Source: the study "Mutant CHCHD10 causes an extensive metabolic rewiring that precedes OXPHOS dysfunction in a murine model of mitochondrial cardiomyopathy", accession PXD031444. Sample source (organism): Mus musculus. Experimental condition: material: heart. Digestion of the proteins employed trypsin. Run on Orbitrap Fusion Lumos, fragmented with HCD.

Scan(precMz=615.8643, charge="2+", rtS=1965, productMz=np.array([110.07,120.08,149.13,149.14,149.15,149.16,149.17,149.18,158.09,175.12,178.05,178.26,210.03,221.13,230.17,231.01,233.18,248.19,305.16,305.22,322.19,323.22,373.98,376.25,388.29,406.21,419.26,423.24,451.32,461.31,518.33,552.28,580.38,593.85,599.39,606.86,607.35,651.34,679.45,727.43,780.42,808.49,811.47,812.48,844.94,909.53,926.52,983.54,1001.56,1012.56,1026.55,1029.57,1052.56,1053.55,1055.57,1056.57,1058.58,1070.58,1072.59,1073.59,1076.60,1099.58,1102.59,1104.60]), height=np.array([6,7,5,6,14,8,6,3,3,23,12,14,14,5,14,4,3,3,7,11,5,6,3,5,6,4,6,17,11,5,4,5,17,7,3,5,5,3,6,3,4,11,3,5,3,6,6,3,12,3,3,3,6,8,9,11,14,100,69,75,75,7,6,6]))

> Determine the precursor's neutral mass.
Neutral mass: 1229.714 Da; formula: (m/z − 1.00728) × 2.

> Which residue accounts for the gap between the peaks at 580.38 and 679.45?
The distance between the peaks is 99.07, which fits the residue mass of valine (V), 99.07.

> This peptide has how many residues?
Length: 7 residues.

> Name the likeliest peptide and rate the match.
FK(tmtpro)VETFR
Probability: 99%

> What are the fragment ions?
imm(F) 120.08
y1-17 158.09
y1 175.12
y2-17 305.16
cleaved tag 305.22
y2 322.19
y3-17 406.21
y3 423.24
y4 552.28
b2 580.38
p-18^2 606.86
p-17^2 607.35
y5 651.34
b3 679.45
b4 808.49
b5 909.53